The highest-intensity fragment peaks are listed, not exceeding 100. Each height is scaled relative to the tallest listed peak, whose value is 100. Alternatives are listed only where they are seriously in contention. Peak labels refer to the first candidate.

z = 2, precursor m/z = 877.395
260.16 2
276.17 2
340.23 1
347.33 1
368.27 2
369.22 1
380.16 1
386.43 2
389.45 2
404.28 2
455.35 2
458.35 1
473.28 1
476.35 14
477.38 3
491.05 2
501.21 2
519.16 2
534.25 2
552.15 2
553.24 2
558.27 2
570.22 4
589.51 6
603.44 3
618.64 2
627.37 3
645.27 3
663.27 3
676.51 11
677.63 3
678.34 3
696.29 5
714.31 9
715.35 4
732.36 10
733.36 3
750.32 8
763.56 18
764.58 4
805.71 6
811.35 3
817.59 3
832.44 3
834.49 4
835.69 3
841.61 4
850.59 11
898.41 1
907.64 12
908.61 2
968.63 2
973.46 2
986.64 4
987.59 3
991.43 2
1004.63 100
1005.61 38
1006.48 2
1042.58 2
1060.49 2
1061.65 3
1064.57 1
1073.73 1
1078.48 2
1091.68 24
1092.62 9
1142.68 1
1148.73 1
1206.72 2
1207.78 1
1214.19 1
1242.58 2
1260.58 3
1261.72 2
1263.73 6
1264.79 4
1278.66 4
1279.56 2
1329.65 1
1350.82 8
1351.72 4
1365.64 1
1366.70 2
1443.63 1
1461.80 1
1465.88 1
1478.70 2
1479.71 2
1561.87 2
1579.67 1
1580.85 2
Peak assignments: y3 (389.45), y4 (476.35), y5 (589.51), y6 (676.51), y7 (763.56), y8 (850.59), y9 (907.64), y10 (1004.63), y11 (1091.68), y12 (1263.73), y13 (1350.82), y16++ (805.71), b7 (663.27), b8 (750.32), b11 (991.43), b12 (1078.48), b14 (1278.66), b16 (1478.70), y10-H2O (986.64), b7-H2O (645.27), b8-H2O (732.36), b12-H2O (1060.49), b14-H2O (1260.58), y4 isotope (477.38), y6 isotope (677.63), b8-H2O isotope (733.36), y7 isotope (764.58), y9 isotope (908.61), y10 isotope (1005.61), y11 isotope (1092.62), b14-H2O isotope (1261.72), y12 isotope (1264.79), b14 isotope (1279.56), y13 isotope (1351.72), b16 isotope (1479.71)
Plausible peptides:
* GSSGDSD[Carbamidomethyl]SPGSSSLSLTR	75%
Observed mass: 1752.775 Da

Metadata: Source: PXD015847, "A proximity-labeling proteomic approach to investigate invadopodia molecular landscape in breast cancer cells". The specimen is from Homo sapiens. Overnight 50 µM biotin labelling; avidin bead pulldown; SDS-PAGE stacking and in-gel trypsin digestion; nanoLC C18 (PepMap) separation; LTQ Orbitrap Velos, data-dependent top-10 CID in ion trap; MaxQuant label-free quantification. The sample: strain: MDA-MB-231; material: cells; extract: avidin pulldown of biotinylated proteins. Protein cleavage by trypsin. The peptides were measured on LTQ Orbitrap Velos. The fragment scans are low resolution (about ±0.5 m/z).